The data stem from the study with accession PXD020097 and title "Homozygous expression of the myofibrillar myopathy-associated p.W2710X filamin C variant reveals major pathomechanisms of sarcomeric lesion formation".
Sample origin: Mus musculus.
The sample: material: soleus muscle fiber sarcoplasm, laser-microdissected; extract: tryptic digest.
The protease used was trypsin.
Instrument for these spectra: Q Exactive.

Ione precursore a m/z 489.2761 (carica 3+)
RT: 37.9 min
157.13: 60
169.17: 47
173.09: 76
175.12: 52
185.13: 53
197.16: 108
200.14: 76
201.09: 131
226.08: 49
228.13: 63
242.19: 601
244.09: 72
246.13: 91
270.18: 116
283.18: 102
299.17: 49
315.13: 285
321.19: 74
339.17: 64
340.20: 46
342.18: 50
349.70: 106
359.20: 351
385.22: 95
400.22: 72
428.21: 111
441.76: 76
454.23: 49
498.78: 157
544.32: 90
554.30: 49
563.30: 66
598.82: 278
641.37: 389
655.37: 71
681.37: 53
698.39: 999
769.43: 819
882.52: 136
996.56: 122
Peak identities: 175.12 y1; 359.20 y3; 544.32 y5; 641.37 y6; 321.19 y6^2+; 698.39 y7; 349.70 y7^2+; 769.43 y8; 385.22 y8^2+; 882.52 y9; 441.76 y9^2+; 996.56 y10; 498.78 y10^2+; 563.30 y11^2+; 598.82 y12^2+; 655.37 y13^2+; 270.18 b2; 342.18 y3-NH3; 681.37 y7-NH3; 554.30 y11-H2O^2+; 242.19 a2; 157.13 int(LA-CO); 173.09 int(AE-CO); 185.13 int(LA); 200.14 int(NL-CO); 201.09 int(AE); 226.08 int(EN-H2O); 228.13 int(NL); 244.09 int(EN); 283.18 int(PGK); 299.17 int(NLA); 315.13 int(AEN); 340.20 int(GPGK); 428.21 int(LAEN)
Peptide: [Carbamidomethyl]-VLAENLAGPGKPSR, 85%
Mods: carbamidomethylation on the N-terminus | Monoisotopic mass: 1464.8049 Da | Precursor error: +1.1 ppm | Matched intensity: 93% | Backbone bonds with an ion: 11 of 13 | Protein match: Titin (Ttn, A2ASS6) | Species: Mus musculus | Neutral mass: 1464.806 Da